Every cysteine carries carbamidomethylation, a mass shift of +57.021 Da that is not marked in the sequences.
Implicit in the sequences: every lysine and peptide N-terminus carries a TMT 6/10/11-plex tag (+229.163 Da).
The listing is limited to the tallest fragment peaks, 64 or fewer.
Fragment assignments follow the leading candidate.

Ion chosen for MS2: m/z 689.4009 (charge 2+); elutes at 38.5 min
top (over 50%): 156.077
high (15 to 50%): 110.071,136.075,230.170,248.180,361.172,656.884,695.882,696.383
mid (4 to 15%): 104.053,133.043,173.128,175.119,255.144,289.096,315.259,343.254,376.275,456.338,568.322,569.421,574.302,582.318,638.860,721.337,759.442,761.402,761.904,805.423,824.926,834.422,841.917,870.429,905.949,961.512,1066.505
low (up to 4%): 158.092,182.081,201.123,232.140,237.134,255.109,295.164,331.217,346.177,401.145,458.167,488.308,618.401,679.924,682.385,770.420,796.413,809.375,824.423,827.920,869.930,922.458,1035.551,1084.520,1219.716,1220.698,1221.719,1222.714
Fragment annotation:
175.12 y1 +R
809.38 y7
922.46 y8 +I
1035.55 y9 +I
343.25 b1 +L
456.34 b2 +I
569.42 b3 +I
158.09 y1-NH3
315.26 a1
136.08 imm(Y)
230.17 cleaved tag
Call: LIIPSEASYR
Estimated confidence: probable, 90%
Alternatives: nothing close
Chemical formula: C60[13C]4H105N14[15N]O18; Explained intensity: 15%; Cleavages seen: 4 of 9; Measured neutral mass: 1376.787 Da

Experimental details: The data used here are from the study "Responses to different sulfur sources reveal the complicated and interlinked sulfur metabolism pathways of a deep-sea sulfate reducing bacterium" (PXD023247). The sample material stems from Oceanidesulfovibrio marinus. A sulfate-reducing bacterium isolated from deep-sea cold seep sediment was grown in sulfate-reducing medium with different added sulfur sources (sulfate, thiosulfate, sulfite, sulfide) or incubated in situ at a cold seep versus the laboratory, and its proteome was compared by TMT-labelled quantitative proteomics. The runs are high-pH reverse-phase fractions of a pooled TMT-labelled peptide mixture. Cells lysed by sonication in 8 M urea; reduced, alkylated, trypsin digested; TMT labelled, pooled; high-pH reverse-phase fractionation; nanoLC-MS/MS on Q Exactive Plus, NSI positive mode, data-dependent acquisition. Conditions of this sample: run type: fraction series; strain: CS1; material: cells. The peptides come from proteins digested with trypsin. Acquired on Q Exactive Plus with HCD.